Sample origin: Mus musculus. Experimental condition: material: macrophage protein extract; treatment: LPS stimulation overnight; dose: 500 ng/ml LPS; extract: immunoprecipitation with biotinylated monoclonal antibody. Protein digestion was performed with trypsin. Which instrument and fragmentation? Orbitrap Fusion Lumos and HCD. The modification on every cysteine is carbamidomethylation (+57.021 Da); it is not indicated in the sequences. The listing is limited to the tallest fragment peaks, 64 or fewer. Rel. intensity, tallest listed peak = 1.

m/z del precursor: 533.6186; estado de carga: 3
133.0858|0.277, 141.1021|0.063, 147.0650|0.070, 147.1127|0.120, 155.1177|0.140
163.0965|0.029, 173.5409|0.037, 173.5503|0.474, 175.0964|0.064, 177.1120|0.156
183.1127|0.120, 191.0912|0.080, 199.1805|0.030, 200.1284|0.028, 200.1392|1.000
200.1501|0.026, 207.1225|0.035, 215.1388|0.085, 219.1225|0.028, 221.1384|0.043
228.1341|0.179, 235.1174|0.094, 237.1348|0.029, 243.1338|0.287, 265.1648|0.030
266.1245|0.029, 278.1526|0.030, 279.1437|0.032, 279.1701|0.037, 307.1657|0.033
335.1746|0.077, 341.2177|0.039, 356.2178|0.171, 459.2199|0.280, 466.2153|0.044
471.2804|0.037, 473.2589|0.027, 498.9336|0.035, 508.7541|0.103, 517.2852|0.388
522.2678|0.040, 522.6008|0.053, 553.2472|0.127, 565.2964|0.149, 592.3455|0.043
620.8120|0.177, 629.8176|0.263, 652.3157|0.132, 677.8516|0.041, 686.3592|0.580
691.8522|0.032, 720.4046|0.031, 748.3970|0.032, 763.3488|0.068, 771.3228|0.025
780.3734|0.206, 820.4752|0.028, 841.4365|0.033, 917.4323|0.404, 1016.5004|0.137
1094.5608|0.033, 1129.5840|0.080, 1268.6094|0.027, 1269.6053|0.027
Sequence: NIIELVHQVSMGMK - 0.99
Mods: none | Chemical formula: C69H119N19O20S2 | Calculated mass: 1597.8320 Da | Precursor error: +1.2 ppm | Explained intensity: 63% | Bond coverage: 12 of 13 | Protein's organism: Mus musculus | Neutral mass: 1597.834 Da | Order not fixed by the main ion series: N1-I2
Fragment matches:
200.1392	a2
686.3592	y12^2
917.4323	y8
243.1338	int IE
459.2199	y8^2
629.8176	y11^2
780.3734	y7
228.1341	b2
620.8120	y11-H2O^2
356.2178	int IIE
565.2964	y10^2
1016.5004	y9
652.3157	y6
553.2472	y5
147.1127	y1
508.7541	y9^2
215.1388	int IE-CO
1129.5840	y10
335.1746	y3
763.3488	y7-NH3
466.2153	y4
677.8516	y12-NH3^2
341.2177	b3
278.1526	y2
266.1245	int HQ
237.1348	int VH